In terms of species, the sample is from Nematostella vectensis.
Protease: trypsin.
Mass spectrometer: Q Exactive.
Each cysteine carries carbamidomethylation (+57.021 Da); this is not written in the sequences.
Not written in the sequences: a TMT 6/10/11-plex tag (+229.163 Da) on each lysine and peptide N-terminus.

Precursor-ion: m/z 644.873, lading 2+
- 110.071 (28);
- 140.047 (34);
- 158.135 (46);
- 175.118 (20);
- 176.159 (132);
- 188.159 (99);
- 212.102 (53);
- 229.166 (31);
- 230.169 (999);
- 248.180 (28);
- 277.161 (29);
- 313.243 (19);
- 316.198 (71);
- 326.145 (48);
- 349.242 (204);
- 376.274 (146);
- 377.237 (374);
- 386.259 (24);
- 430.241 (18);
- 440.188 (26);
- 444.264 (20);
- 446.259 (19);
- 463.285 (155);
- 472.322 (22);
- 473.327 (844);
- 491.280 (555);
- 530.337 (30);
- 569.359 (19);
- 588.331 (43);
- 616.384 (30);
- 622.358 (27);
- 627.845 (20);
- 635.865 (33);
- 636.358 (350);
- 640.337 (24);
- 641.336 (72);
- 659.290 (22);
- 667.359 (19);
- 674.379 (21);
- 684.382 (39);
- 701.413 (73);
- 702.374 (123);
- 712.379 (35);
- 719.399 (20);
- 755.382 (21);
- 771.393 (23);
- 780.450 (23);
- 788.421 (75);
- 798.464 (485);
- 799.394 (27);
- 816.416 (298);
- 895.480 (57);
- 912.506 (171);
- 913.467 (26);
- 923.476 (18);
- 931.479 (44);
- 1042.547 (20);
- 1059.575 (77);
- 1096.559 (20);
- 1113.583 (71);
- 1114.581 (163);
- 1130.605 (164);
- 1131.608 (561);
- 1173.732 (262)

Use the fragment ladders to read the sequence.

With m/z 644.873 and charge 2+, the precursor has a neutral mass of 1287.731 Da.

y ions in order from the C-terminus, measured from water plus a proton (19.018):
y1 376.274: +357.256 = K(+229.16)
y2 473.327: +97.053 = P
y4 701.413: +228.086 = possibly M + P, or N + N
y5 798.464: +97.051 = P
y6 912.506: +114.042 = N
Remainder from the last y ion to MH+: 376.23 = F with the terminal +229.16

Here is the b series, read from the N-terminus and starting from a proton (1.007):
b1 377.237: +376.230 = F with the terminal +229.16
b2 491.280: +114.043 = N
b3 588.331: +97.051 = P
b4 702.374: +114.043 = N
b5 816.416: +114.042 = N
b6 913.467: +97.051 = P
Whole peptide (MH+, less water) minus the last b ion: 357.26 = K(+229.16)

matched_peptide = FNPNNPK; calculated_mass = 1287.734 Da.

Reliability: firm
Identified fragments:
212.102: internal NP
230.169: cleaved tag
326.145: internal NPN
349.242: a1
376.274: y1
377.237: b1
440.188: internal NPNN
463.285: a2
473.327: y2
491.280: b2
569.359: y3-H2O
588.331: b3
635.865: precursor-H2O^2
636.358: precursor-NH3^2
674.379: a4
684.382: y4-NH3
701.413: y4
702.374: b4
788.421: a5
798.464: y5
799.394: b5-NH3
816.416: b5
895.480: y6-NH3
912.506: y6
913.467: b6